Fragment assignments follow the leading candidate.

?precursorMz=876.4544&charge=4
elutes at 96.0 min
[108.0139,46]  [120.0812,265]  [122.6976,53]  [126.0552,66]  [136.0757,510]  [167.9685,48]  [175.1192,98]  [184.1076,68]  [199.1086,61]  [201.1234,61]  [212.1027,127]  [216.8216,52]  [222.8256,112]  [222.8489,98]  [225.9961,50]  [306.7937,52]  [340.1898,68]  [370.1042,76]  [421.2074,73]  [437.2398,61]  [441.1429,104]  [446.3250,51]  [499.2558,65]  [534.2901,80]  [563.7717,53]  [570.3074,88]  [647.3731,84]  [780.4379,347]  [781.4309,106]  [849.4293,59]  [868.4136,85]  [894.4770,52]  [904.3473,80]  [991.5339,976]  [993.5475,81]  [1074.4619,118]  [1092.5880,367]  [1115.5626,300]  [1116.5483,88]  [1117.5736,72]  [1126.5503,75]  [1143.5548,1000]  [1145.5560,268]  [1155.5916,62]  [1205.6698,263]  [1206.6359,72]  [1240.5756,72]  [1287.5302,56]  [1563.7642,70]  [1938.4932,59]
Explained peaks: F immonium = 120.0812, Y immonium = 136.0757, y1 = 175.1192, internal PN-28 = 184.1076, internal TP = 199.1086, internal PN = 212.1027, internal PEL = 340.1898, internal EPPP = 421.2074, internal PPEL = 437.2398, b9-17^2 = 499.2558, internal PPPEL = 534.2901, b10-17^2 = 563.7717, y4 = 570.3074, internal PPPELL = 647.3731, y6 = 780.4379, y7 = 894.4770, y8 = 991.5339, y9 = 1092.5880, a10 = 1115.5626, b10 = 1143.5548, y10 = 1205.6698, b14 = 1563.7642
Candidates, best first: {"VNSQRPFNAEPPPELLTENYITPNPIFFTR with an M+1 precursor": "90%"}
Mods: none
Molecular formula: C161H241N41O47
Calculated mass: 3500.7729 Da
Bond coverage: 9 of 29
From protein: Sulfite oxidase, mitochondrial (SUOX, P51687)
Protein positions: 188-217

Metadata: The sample analysed here came from Homo sapiens. Conditions of this sample: material: liver tissue; method: LC-MS/MS, Q Exactive HF. The protease here was trypsin. Acquired with HCD fragmentation.